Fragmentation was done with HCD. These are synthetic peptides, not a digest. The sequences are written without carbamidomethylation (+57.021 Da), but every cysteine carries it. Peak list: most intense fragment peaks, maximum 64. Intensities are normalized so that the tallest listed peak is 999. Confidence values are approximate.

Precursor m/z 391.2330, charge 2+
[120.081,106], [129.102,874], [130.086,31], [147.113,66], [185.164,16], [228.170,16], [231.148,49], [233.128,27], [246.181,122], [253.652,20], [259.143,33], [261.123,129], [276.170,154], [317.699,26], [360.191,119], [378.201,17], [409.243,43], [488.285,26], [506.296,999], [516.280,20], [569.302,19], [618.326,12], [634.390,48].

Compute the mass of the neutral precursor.
Using (m/z − 1.00728) × 2, the mass is 780.451 Da.

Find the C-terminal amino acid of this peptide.
It is lysine (K).

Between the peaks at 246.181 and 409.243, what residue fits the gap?
The separation is 163.062, consistent with tyrosine (Y) at residue mass 163.063.

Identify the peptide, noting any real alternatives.
FKPYVK
Est. probability: 99%

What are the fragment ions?
| m/z | ion |
|---|---|
| 120.081 | imm. F |
| 129.102 | y1-H2O |
| 130.086 | y1-NH3 |
| 147.113 | y1 |
| 228.170 | y2-H2O |
| 233.128 | internal PY-CO |
| 246.181 | y2 |
| 253.652 | y4^2 |
| 259.143 | b2-NH3 |
| 261.123 | internal PY |
| 276.170 | b2 |
| 317.699 | y5^2 |
| 360.191 | internal PYV |
| 409.243 | y3 |
| 488.285 | y4-H2O |
| 506.296 | y4 |
| 618.326 | b5-NH3 |
| 634.390 | y5 |

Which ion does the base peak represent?
For m/z 506.296, the assignment is y4: the last 4 residues (PYVK), charge 1+.

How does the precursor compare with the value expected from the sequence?
Theoretical m/z 391.2340; mass error -2.5 ppm.

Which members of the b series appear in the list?
b2.